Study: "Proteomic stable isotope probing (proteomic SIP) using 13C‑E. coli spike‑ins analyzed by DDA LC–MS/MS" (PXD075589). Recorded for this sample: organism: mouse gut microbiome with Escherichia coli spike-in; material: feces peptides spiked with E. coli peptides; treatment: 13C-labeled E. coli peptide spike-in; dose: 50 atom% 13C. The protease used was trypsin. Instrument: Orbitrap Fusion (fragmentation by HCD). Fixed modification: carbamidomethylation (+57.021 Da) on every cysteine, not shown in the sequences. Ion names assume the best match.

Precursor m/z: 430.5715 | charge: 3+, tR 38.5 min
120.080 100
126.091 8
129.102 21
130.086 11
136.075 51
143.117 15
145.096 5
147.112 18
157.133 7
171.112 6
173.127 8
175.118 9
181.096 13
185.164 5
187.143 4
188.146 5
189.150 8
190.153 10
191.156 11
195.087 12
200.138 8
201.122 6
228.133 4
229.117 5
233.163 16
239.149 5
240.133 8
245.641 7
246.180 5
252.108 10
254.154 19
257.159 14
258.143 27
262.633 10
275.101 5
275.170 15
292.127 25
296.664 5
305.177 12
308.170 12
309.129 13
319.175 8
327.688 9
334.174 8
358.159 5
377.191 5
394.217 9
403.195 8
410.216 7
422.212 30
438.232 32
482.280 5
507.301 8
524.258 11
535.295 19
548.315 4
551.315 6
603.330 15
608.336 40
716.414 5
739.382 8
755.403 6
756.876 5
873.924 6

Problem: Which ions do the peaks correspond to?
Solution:
| m/z | ion |
|---|---|
| 147.11 | y1 +K |
| 275.17 | y2 +Q |
| 438.23 | y3 +Y |
| 551.32 | y4 +L |
| 608.34 | y5 +G |
| 755.40 | y6 +F |
| 171.11 | b2 +LG |
| 308.17 | b3 +H |
| 422.21 | b4 +N |
| 535.30 | b5 +L |
| 739.38 | b7 +FG |
| 129.10 | y1-H2O |
| 130.09 | y1-NH3 |
| 257.16 | y2-H2O |
| 258.14 | y2-NH3 |
| 143.12 | a2 |
| 394.22 | a4 |
| 507.30 | a5 |
| 195.09 | int GH |
| 200.14 | int NL-CO |
| 228.13 | int NL |
| 252.11 | int HN |
| 292.13 | int YQ |
| 309.13 | int GHN |
| 334.17 | int GLY |
| 120.08 | imm. F |
| 136.08 | imm. Y |

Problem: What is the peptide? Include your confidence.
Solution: LGHNLFGLYQK
Chance of being right: 99%
Close rivals: nothing close